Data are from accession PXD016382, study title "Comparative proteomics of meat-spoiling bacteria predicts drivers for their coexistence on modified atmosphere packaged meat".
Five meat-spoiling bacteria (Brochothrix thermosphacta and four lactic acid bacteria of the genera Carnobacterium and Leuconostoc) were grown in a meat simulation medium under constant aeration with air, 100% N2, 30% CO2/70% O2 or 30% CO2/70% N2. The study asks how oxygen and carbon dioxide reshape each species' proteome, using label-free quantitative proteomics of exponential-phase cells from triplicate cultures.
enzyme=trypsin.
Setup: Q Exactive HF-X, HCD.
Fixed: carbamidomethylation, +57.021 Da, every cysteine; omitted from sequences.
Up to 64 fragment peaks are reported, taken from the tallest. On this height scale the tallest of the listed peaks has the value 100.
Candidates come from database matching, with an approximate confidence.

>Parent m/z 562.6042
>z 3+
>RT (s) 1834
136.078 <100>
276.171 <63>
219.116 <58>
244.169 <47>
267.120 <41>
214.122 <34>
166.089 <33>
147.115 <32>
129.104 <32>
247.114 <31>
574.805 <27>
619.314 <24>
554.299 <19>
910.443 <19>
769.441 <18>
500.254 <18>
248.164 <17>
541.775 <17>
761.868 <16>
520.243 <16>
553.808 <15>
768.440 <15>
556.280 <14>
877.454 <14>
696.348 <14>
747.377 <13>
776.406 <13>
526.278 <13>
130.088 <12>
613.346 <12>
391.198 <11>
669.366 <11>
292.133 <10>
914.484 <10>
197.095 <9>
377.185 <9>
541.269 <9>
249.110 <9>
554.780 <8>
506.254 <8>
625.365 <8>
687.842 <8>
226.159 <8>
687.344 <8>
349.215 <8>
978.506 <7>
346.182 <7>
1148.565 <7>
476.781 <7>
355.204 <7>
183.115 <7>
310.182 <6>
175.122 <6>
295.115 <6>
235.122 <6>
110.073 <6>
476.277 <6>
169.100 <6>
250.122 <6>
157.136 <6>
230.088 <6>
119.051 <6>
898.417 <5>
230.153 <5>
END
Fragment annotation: y1 (147.12), y2 (244.17), y7 (914.48), y8++ (526.28), y9++ (574.81), y11++ (696.35), y12++ (761.87), b2 (295.12), y1-H2O (129.10), y1-NH3 (130.09), y2-H2O (226.16), y3-NH3 (355.20), y11-H2O++ (687.34), y11-NH3++ (687.84), a2 (267.12), imm. H (110.07), imm. Y (136.08)
Likeliest peptide: YMENPHYEHIQPK
Est. probability: 99%
PTMs: none
Backbone bonds with an ion: 7 of 12
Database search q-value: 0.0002
Precursor neutral mass: 1684.791 Da
Likely also present: RVEDIYTTK (2+, m/z 562.81): y2 (248.16), y3 (349.22), b4 (500.25), y5 (625.37), b6 (776.41), b7 (877.45), b8 (978.51)